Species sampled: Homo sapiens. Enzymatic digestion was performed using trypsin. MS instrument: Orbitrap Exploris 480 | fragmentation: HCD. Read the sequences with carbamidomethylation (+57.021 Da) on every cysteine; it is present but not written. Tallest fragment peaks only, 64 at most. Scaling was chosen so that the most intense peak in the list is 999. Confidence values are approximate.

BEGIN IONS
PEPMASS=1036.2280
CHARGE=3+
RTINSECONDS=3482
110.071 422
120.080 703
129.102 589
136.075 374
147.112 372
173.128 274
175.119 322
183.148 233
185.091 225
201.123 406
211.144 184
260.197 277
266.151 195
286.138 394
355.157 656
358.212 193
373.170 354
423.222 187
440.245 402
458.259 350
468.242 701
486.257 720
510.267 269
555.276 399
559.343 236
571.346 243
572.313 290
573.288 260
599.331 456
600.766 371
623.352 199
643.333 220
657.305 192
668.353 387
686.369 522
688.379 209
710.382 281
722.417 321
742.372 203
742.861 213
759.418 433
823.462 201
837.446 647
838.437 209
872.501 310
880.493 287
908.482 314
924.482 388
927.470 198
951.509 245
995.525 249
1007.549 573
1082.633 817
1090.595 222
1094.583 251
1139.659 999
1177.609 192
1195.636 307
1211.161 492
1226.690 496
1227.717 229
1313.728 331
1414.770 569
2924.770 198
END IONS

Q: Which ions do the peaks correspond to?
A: y1 +K at 147.112, y2 +L at 260.197, y5 +EAV at 559.343, y6 +E at 688.379, y7 +A at 759.418, y8 +L at 872.501, y10 +PI at 1082.633, y11 +G at 1139.659, y12 +S at 1226.690, y13 +S at 1313.728, y14 +T at 1414.770, y24++ at 1211.161, b3 +DGI at 286.138, b4 +S at 373.170, b5 +L at 486.257, b6 +I at 599.331, b7 +S at 686.369, b10 +PPA at 951.509, b12 +PF at 1195.636, y1-H2O at 129.102, b4-H2O at 355.157, b5-H2O at 468.242, b7-H2O at 668.353, b12-H2O at 1177.609, a5 at 458.259, a6 at 571.346, internal-IS-CO at 173.128, internal-PI-CO at 183.148, internal-SP at 185.091, internal-IS at 201.123, internal-PI at 211.144, internal-PPA at 266.151, internal-PFL at 358.212, internal-PPAPF at 510.267, internal-PPAPFL at 623.352, imm. F at 120.080

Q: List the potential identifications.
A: DGISLISPPAPFLVDAVTSSGPILAEEAVLK, near certain, 99%

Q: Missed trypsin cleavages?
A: Zero.

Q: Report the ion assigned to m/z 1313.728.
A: At m/z 1313.728 the ion is y13, which denotes the last 13 residues (SSGPILAEEAVLK), charge 1+.

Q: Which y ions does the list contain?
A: y1, y2, y5, y6, y7, y8, y10, y11, y12, y13, y14 and y24.

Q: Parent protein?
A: Band 4.1-like protein 5 (EPB41L5, Q9HCM4), residues 694 to 724.